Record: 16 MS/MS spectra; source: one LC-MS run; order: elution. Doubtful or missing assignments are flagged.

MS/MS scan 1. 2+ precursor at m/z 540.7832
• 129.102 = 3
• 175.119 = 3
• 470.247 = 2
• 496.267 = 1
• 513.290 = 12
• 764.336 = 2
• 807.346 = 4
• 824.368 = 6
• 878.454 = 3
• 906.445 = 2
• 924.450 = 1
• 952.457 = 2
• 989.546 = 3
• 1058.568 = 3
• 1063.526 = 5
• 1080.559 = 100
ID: KKPEAC[Carbamidomethyl]AVR with a sodium ion in place of a proton (+21.982 Da); the site is not settled
Posterior probability: 40%
Other candidates: none of these, 60%
Neutral mass: 1079.552 Da
Peak annotations: {"175.119": "y(1)", "807.346": "y(7)-NH3", "824.368": "y(7)", "878.454": "a(8)", "906.445": "b(8)", "952.457": "y(8)", "1080.559": "prec"}

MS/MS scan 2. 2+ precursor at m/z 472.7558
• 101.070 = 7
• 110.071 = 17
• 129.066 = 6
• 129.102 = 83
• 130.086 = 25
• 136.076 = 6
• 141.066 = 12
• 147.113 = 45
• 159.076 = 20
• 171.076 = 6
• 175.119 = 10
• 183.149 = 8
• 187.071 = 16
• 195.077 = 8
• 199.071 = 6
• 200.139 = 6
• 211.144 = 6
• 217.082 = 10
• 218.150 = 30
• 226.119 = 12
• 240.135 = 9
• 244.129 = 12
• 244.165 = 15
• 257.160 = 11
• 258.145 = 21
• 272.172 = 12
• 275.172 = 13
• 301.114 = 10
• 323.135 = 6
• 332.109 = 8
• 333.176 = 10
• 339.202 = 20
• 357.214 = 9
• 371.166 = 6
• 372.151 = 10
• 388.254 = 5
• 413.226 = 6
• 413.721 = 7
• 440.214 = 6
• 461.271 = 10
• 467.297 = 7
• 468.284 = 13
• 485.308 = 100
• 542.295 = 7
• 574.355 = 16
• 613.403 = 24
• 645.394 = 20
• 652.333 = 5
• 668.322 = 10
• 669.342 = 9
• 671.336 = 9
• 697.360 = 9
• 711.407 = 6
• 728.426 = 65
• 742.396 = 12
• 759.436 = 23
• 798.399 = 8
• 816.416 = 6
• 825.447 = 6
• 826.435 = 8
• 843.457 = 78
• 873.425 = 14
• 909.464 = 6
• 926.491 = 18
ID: TDDKPIQK
Posterior probability: 99%
Elemental formula: C40H69N11O15; Mass error: -0.4 ppm; Neutral mass: 943.497 Da
Peak annotations: {"101.070": "Q immonium", "129.102": "y(1)-H2O", "130.086": "y(1)-NH3", "147.113": "y(1)", "183.149": "PI-CO internal", "199.071": "b(2)-H2O", "211.144": "PI internal", "217.082": "b(2)", "244.129": "DK internal", "257.160": "y(2)-H2O", "258.145": "y(2)-NH3", "275.172": "y(2)", "332.109": "b(3)", "339.202": "PIQ internal", "388.254": "y(3)", "413.226": "y(7)-H2O^2", "413.721": "y(7)-NH3^2", "467.297": "y(4)-H2O", "468.284": "y(4)-NH3", "485.308": "y(4)", "613.403": "y(5)", "652.333": "b(6)-H2O", "711.407": "y(6)-NH3", "728.426": "y(6)", "798.399": "b(7)", "825.447": "y(7)-H2O", "826.435": "y(7)-NH3", "843.457": "y(7)"}

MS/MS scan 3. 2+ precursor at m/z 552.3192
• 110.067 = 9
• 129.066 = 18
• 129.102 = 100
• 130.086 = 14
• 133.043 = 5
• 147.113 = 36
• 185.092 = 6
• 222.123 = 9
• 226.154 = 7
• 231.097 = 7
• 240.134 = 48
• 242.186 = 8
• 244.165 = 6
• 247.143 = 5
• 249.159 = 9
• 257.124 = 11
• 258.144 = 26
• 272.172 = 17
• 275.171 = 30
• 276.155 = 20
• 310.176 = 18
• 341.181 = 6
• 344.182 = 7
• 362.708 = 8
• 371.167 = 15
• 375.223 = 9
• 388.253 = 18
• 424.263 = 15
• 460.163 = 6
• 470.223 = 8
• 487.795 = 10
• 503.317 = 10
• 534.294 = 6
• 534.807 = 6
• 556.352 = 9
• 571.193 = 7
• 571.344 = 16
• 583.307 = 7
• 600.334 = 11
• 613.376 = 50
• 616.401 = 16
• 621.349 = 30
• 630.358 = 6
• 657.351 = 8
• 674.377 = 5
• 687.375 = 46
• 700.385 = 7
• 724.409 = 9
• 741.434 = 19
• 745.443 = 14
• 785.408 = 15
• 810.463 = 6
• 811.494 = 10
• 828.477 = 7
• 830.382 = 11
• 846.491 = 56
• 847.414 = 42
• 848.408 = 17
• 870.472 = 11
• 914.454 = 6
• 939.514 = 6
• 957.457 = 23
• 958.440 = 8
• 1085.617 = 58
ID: no reliable match
Neutral mass: 1102.624 Da

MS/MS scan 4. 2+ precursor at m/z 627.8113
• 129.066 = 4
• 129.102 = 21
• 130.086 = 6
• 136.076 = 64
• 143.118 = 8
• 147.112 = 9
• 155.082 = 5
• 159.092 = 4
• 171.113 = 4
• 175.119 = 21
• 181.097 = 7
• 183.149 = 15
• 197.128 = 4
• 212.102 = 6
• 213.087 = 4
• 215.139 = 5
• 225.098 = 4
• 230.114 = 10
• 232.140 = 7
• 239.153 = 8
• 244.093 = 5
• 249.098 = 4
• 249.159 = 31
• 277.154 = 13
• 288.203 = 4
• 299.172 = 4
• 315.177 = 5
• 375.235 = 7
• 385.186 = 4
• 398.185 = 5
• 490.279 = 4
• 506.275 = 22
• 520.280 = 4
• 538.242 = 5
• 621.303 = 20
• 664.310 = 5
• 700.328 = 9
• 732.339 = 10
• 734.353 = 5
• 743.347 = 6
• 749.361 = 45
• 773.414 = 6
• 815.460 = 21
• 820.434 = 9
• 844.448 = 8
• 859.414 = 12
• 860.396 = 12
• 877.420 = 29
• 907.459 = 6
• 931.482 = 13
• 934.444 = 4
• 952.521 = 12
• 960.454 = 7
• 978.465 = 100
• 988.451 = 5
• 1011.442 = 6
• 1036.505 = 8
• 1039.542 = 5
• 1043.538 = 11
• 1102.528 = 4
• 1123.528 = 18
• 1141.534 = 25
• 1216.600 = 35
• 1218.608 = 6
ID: IYTQQDMSIR
Posterior probability: 75%
Other candidates: none of these, 25%
Neutral mass: 1253.608 Da
Peak annotations: {"136.076": "Y immonium", "175.119": "y(1)", "212.102": "TQ-H2O internal", "230.114": "TQ internal", "244.093": "QD internal", "249.159": "a(2)", "277.154": "b(2)", "288.203": "y(2)", "375.235": "y(3)", "506.275": "y(4)", "621.303": "y(5)", "732.339": "y(6)-NH3", "859.414": "y(7)-H2O", "860.396": "y(7)-NH3", "877.420": "y(7)", "960.454": "y(8)-H2O", "978.465": "y(8)", "1123.528": "y(9)-H2O", "1141.534": "y(9)"}

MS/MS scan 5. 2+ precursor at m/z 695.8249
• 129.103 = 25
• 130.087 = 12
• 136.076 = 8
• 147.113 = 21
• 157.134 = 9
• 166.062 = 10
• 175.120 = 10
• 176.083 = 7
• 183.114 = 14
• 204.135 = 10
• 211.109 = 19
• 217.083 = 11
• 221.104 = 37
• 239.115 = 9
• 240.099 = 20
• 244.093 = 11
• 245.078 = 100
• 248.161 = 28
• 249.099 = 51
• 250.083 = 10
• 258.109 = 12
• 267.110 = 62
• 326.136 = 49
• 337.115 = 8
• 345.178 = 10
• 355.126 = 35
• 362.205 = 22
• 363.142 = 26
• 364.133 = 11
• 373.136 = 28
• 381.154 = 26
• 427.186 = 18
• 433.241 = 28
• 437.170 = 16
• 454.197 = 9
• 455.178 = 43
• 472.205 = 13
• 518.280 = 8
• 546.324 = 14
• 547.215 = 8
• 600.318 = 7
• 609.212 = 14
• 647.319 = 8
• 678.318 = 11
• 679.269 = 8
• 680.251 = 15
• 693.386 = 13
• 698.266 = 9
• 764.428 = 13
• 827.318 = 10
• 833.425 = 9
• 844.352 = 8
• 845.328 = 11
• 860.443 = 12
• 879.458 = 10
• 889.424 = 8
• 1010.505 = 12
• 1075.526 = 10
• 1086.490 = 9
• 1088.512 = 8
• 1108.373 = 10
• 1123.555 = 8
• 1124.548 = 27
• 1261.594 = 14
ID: EHNMN[Deamidated]AFLANTK
Posterior probability: 99%
Elemental formula: C59H91N17O20S; Mass error: +0.4 ppm; Neutral mass: 1389.635 Da
Peak annotations: {"129.103": "y(1)-H2O", "130.087": "y(1)-NH3", "147.113": "y(1)", "239.115": "a(2)", "248.161": "y(2)", "249.099": "b(2)-H2O", "267.110": "b(2)", "345.178": "y(3)-NH3", "362.205": "y(3)", "363.142": "b(3)-H2O", "381.154": "b(3)", "433.241": "y(4)", "546.324": "y(5)", "609.212": "b(5)-H2O", "680.251": "b(6)-H2O", "693.386": "y(6)", "698.266": "b(6)", "764.428": "y(7)", "827.318": "b(7)-H2O", "845.328": "b(7)", "879.458": "y(8)", "1010.505": "y(9)", "1124.548": "y(10)", "1261.594": "y(11)"}

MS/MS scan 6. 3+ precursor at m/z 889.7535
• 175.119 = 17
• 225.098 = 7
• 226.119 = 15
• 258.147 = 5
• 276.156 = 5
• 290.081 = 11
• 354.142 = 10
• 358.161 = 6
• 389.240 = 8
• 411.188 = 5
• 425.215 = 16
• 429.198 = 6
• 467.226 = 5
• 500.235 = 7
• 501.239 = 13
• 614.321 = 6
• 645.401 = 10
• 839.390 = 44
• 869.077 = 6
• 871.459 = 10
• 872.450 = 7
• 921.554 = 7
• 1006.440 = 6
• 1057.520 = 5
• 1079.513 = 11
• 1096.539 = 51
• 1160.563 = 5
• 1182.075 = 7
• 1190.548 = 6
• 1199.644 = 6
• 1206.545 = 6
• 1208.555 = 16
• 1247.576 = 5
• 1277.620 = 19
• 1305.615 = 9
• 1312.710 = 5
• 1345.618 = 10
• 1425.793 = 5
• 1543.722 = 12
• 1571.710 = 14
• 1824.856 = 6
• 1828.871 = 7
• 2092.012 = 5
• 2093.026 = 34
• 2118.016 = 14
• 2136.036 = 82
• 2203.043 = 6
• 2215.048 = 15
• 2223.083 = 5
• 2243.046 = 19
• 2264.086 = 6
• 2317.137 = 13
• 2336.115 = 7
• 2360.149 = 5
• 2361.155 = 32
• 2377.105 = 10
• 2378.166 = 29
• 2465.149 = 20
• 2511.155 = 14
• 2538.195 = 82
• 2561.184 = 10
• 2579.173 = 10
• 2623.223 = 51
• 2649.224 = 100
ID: not identified
Neutral mass: 2666.239 Da

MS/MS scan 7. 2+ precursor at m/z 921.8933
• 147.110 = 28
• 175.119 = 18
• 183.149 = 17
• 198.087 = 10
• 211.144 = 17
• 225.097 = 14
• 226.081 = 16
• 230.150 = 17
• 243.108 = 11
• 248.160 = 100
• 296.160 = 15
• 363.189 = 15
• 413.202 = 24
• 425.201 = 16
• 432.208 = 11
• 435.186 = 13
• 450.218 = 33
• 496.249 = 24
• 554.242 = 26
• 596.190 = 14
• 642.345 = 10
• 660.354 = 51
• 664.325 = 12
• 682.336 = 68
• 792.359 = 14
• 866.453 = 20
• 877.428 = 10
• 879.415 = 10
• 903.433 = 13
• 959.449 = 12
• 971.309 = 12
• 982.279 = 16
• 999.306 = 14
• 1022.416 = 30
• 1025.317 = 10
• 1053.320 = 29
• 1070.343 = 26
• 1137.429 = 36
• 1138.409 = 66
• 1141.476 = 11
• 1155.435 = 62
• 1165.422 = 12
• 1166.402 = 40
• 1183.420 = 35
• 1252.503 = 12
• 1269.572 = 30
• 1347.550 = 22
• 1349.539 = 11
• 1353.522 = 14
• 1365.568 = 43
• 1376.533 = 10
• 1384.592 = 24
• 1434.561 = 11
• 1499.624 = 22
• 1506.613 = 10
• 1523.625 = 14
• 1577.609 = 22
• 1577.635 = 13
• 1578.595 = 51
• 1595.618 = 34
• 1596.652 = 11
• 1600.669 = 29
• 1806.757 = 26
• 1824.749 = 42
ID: QNTDDNC[Carbamidomethyl]EALPLSDTK plus a sodium ion in place of a proton (+21.982 Da), site not determined
Posterior probability: 90%
Neutral mass: 1841.772 Da
Peak annotations: {"183.149": "LP-CO internal", "211.144": "LP internal", "225.097": "b(2)-H2O", "226.081": "b(2)-NH3", "230.150": "y(2)-H2O", "243.108": "b(2)", "248.160": "y(2)", "363.189": "y(3)", "413.202": "PLSD internal", "432.208": "y(4)-H2O", "450.218": "y(4)", "642.345": "y(6)-H2O", "660.354": "y(6)", "971.309": "a(8)", "982.279": "b(8)-NH3", "999.306": "b(8)", "1053.320": "b(9)-NH3", "1070.343": "b(9)", "1155.435": "a(10)", "1165.422": "b(10)-H2O", "1166.402": "b(10)-NH3", "1183.420": "b(10)", "1269.572": "y(11)", "1376.533": "b(12)-NH3", "1384.592": "y(12)", "1499.624": "y(13)", "1577.609": "b(14)-H2O", "1578.595": "b(14)-NH3", "1595.618": "b(14)", "1600.669": "y(14)"}

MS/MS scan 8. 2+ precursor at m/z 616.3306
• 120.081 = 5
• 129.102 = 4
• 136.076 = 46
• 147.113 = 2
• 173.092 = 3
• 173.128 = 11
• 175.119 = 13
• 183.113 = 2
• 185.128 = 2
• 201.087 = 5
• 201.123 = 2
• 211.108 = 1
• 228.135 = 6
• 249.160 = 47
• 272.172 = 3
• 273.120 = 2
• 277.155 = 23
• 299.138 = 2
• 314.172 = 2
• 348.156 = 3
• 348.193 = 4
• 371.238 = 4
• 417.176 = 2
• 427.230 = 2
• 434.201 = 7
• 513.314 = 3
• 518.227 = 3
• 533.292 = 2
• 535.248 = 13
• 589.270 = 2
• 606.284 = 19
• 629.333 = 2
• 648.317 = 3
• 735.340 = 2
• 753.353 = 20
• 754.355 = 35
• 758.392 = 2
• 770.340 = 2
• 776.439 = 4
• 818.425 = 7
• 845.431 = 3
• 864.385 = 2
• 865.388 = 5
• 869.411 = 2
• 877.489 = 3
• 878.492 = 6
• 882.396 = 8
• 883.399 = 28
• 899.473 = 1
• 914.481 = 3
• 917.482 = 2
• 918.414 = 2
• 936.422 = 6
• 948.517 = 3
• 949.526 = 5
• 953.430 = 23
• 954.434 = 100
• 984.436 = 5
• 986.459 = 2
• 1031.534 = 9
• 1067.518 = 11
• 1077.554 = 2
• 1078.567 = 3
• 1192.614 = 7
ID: SIGGVGIDAEVSK
Posterior probability: 70%
Other candidates: none of these, 30%
Neutral mass: 1230.647 Da
Peak annotations: {"129.102": "y(1)-H2O", "147.113": "y(1)", "173.128": "a(2)", "183.113": "b(2)-H2O", "201.123": "b(2)", "533.292": "y(5)", "648.317": "y(6)", "818.425": "y(8)", "899.473": "y(9)-H2O", "917.482": "y(9)", "1031.534": "y(11)"}

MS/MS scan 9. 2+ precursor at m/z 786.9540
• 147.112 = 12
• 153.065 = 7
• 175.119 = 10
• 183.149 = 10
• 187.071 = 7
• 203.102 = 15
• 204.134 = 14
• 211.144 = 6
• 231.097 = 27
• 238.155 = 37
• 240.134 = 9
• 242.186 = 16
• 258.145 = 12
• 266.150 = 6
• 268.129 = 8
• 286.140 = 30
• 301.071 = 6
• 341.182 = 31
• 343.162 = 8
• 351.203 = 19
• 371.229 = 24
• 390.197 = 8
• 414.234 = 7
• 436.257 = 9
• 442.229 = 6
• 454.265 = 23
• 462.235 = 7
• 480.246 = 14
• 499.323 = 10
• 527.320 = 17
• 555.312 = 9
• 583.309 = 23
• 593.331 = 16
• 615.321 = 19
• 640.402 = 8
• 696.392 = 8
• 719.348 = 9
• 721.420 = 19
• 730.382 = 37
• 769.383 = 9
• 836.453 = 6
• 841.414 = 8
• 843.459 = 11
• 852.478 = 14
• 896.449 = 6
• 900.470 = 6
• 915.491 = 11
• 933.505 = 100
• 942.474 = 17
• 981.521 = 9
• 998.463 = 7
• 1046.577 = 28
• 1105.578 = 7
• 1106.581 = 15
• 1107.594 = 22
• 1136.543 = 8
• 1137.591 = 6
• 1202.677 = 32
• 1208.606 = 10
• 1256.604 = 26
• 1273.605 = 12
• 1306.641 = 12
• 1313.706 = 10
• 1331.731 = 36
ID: LKEGVLPDKLEFGK
Posterior probability: 75%
Other candidates: none of these, 25%
Neutral mass: 1571.893 Da
Peak annotations: {"147.112": "y(1)", "183.149": "LP-CO internal", "187.071": "EG internal", "204.134": "y(2)", "211.144": "LP internal", "240.134": "KE-H2O internal", "242.186": "b(2)", "258.145": "KE internal", "268.129": "EGV-H2O internal", "286.140": "EGV internal", "341.182": "PDK internal", "351.203": "y(3)", "371.229": "b(3)", "414.234": "KEGV internal", "454.265": "LPDK internal", "462.235": "y(4)-H2O", "480.246": "y(4)", "499.323": "a(5)", "527.320": "b(5)", "583.309": "PDKLE internal", "593.331": "y(5)", "640.402": "b(6)", "721.420": "y(6)", "836.453": "y(7)", "852.478": "b(8)", "915.491": "y(8)-H2O", "933.505": "y(8)", "1046.577": "y(9)", "1202.677": "y(11)", "1313.706": "y(12)-H2O", "1331.731": "y(12)"}

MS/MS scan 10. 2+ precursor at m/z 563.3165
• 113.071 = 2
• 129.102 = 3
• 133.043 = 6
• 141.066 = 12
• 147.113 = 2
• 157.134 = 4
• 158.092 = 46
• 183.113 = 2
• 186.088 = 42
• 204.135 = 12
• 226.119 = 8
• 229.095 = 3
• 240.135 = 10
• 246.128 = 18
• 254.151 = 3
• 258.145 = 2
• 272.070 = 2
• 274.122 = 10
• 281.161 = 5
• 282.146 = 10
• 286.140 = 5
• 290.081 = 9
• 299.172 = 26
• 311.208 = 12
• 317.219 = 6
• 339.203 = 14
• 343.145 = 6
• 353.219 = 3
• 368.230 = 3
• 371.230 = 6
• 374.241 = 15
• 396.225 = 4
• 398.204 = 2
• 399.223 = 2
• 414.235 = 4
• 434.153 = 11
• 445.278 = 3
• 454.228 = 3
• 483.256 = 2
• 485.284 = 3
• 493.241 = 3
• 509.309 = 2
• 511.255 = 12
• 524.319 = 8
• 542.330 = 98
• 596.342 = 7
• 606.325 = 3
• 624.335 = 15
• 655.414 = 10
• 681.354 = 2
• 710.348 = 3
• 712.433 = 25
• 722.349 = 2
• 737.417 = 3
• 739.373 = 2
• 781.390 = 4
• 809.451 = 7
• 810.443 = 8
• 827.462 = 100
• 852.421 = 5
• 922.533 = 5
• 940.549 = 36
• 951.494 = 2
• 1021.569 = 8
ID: NALN[Deamidated]GLPAGIGK
Posterior probability: 99%
Elemental formula: C49H84N14O16; Mass error: -0.5 ppm; Neutral mass: 1124.618 Da
Peak annotations: {"129.102": "y(1)-H2O", "147.113": "y(1)", "158.092": "a(2)", "186.088": "b(2)", "204.135": "y(2)", "226.119": "PAG internal", "281.161": "b(3)-H2O", "282.146": "b(3)-NH3", "286.140": "LN[Deamidated]G internal", "299.172": "b(3)", "317.219": "y(3)", "339.203": "GLPA internal", "374.241": "y(4)", "396.225": "PAGIG internal", "399.223": "LN[Deamidated]GL internal", "414.235": "y(9)^2", "445.278": "y(5)", "542.330": "y(6)", "655.414": "y(7)", "681.354": "b(7)", "712.433": "y(8)", "810.443": "y(9)-NH3", "827.462": "y(9)", "940.549": "y(10)"}

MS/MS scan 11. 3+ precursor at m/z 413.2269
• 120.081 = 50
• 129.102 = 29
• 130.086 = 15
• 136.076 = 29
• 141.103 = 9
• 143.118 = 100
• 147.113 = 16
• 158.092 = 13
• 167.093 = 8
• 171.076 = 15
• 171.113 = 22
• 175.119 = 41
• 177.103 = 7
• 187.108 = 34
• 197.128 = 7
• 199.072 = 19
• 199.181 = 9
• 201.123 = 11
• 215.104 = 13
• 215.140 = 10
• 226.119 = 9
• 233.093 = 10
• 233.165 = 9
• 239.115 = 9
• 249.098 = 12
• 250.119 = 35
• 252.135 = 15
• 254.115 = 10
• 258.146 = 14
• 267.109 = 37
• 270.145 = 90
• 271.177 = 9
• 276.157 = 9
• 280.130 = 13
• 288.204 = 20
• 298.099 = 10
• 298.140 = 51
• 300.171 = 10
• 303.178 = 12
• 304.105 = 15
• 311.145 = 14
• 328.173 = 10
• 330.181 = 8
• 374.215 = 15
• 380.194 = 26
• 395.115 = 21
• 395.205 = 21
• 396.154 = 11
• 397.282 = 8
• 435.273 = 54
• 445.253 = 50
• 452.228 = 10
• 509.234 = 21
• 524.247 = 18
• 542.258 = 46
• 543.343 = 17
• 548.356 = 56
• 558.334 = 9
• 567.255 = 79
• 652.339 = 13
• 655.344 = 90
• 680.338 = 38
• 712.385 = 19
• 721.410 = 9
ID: H[Carbamidomethyl]SVADLLAAAGR
Posterior probability: 50%
Other candidates: [Carbamidomethyl]-HSVADLLAAAGR, 15%; HSVAD[Carbamidomethyl]LLAAAGR, 5%; none of these, 30%
Neutral mass: 1236.659 Da
Peak annotations, assuming the first: {"158.092": "y(1)-NH3", "167.093": "a(1)", "175.119": "y(1)", "303.178": "y(3)", "374.215": "y(4)", "445.253": "y(5)", "452.228": "b(4)", "558.334": "y(6)", "567.255": "b(5)", "652.339": "a(6)", "680.338": "b(6)"}

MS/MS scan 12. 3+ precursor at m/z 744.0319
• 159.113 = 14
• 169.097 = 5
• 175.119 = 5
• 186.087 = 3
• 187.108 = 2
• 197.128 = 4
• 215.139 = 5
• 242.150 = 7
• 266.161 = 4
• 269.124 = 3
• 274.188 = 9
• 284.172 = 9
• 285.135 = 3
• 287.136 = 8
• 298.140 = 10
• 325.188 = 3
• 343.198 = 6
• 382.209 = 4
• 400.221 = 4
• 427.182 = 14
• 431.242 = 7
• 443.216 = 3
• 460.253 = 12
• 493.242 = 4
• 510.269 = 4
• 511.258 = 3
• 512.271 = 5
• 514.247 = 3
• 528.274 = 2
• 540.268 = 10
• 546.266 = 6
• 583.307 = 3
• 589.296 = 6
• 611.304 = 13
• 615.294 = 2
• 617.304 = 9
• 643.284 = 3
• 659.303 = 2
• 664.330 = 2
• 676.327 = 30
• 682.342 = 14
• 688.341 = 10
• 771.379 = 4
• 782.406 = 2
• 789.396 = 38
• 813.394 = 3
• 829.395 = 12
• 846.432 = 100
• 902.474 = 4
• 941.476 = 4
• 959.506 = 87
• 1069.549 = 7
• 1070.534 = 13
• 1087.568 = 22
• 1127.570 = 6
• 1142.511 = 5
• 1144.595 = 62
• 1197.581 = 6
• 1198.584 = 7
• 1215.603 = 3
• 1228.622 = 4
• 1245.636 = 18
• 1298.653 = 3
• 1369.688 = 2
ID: unknown
Neutral mass: 2229.074 Da

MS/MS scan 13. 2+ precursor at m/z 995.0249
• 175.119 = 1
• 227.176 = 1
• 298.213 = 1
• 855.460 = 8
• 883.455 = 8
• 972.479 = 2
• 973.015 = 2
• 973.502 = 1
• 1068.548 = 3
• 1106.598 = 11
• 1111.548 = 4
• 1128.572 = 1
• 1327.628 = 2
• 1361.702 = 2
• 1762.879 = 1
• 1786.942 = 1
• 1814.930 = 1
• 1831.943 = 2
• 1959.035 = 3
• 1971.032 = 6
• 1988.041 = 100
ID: LLAAYLSEPPPQSPTVAGR with a sodium ion in place of a proton (+21.982 Da) (unlocalised)
Posterior probability: 40%
Other candidates: none of these, 60%
Neutral mass: 1988.035 Da
Peak annotations: {"175.119": "y(1)", "227.176": "b(2)", "298.213": "b(3)", "855.460": "a(8)", "883.455": "b(8)", "1106.598": "y(11)", "1327.628": "y(13)-NH3", "1762.879": "y(17)", "1786.942": "a(18)", "1814.930": "b(18)"}

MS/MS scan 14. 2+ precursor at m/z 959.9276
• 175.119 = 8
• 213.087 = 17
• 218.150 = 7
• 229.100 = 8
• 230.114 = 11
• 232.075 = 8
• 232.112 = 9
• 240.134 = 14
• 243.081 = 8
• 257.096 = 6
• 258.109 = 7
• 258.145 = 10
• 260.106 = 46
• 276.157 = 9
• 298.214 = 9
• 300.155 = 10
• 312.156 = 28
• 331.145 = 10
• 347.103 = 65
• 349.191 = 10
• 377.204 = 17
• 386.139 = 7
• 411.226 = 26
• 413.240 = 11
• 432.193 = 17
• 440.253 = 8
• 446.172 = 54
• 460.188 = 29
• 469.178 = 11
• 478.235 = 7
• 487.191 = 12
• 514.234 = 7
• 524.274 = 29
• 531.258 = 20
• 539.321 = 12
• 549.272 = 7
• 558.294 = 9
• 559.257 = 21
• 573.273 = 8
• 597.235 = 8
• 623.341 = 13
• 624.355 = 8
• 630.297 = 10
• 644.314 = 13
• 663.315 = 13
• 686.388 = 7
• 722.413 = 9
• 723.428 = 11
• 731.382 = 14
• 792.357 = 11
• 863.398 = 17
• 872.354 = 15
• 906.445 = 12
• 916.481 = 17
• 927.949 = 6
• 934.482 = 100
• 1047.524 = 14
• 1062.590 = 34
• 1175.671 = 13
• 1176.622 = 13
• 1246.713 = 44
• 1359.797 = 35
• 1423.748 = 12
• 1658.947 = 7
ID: C[Pyro-carbamidomethyl]LETQQELAAENAEMAK
Posterior probability: 75%
Other candidates: none of these, 25%
Neutral mass: 1917.841 Da
Peak annotations: {"218.150": "y(2)", "229.100": "a(2)", "257.096": "b(2)", "349.191": "y(3)", "386.139": "b(3)", "469.178": "b(4)-H2O", "478.235": "y(4)", "487.191": "b(4)", "531.258": "y(5)-H2O", "549.272": "y(5)", "597.235": "b(5)-H2O", "663.315": "y(6)", "792.357": "y(7)", "863.398": "y(8)", "872.354": "b(7)", "1047.524": "y(10)"}

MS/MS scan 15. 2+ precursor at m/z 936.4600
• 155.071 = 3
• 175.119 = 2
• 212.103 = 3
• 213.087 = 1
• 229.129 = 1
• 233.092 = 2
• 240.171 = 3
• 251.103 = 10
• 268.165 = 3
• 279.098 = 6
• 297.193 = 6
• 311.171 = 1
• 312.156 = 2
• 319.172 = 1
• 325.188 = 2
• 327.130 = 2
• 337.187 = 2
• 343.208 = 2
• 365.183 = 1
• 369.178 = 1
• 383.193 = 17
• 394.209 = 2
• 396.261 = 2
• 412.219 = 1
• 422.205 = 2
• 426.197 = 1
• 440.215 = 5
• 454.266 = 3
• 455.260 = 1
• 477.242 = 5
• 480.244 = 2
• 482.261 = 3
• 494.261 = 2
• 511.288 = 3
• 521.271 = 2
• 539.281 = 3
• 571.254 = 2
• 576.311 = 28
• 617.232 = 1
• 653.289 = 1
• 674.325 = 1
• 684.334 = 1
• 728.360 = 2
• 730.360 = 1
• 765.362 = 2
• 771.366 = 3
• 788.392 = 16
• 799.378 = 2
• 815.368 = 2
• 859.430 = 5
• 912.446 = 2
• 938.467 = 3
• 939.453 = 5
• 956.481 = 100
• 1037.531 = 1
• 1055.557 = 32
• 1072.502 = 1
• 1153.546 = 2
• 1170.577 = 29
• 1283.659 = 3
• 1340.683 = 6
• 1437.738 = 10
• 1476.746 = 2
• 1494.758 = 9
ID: N[Deamidated]YVGPGIDVPAPDVGTSGR
Posterior probability: 98%
Elemental formula: C81H126N22O29; Mass error: -0.4 ppm; Neutral mass: 1870.905 Da
Peak annotations: {"175.119": "y(1)", "212.103": "GPG internal", "213.087": "PD internal", "251.103": "a(2)", "268.165": "PGI internal", "279.098": "b(2)", "311.171": "VGPG internal", "312.156": "DVP internal", "319.172": "y(3)", "325.188": "GPGI internal", "369.178": "PDVG internal", "383.193": "PGID internal", "477.242": "y(5)", "480.244": "PAPDV internal", "482.261": "PGIDV internal", "571.254": "b(6)-H2O", "576.311": "y(6)", "684.334": "b(7)-H2O", "771.366": "y(8)-NH3", "788.392": "y(8)", "859.430": "y(9)", "938.467": "y(10)-H2O", "939.453": "y(10)-NH3", "956.481": "y(10)", "1037.531": "y(11)-H2O", "1055.557": "y(11)", "1153.546": "y(12)-NH3", "1170.577": "y(12)", "1283.659": "y(13)", "1340.683": "y(14)", "1437.738": "y(15)", "1476.746": "y(16)-H2O", "1494.758": "y(16)"}

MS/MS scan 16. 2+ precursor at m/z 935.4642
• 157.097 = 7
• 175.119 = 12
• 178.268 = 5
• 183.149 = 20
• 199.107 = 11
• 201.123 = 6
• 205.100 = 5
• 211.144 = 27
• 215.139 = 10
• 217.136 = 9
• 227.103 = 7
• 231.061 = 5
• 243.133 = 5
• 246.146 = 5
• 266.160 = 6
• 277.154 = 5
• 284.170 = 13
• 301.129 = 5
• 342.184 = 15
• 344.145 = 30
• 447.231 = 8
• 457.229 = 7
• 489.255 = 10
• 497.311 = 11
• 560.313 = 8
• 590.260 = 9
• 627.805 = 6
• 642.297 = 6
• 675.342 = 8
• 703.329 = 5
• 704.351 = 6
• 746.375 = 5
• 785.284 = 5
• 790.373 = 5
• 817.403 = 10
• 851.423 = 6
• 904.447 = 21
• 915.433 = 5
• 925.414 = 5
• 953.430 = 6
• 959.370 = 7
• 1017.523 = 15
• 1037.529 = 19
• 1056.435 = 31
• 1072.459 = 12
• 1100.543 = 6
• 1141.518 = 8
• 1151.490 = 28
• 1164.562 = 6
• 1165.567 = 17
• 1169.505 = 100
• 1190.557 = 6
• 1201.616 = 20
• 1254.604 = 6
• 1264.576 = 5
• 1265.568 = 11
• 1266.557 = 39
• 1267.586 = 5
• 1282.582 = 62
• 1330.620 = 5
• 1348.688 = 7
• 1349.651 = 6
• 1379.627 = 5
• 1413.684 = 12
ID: DDILFTM[Oxidation]LSAADLYHK with an M+1 precursor
Posterior probability: 99%
Elemental formula: C84H129N19O27S; Neutral mass: 1868.914 Da (M+1 peak)
Peak annotations: {"231.061": "b(2)", "266.160": "y(2)-H2O", "284.170": "y(2)", "344.145": "b(3)", "447.231": "y(3)", "457.229": "b(4)", "560.313": "y(4)", "675.342": "y(5)", "746.375": "y(6)", "817.403": "y(7)", "904.447": "y(8)", "1017.523": "y(9)", "1164.562": "y(10)", "1165.567": "y(10) isotope", "1201.616": "y(11)-CH4SO", "1348.688": "y(12)-CH4SO"}

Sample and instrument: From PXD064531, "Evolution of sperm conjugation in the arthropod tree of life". Recorded for this sample: organism: Cuerna striata; material: spermatostyles (pooled from several males); extract: SDS-PAGE gel slice, in-gel tryptic digest; fraction: gel slice 3. The protein sample was treated with trypsin for digestion. MS/MS acquired on Orbitrap Fusion Lumos.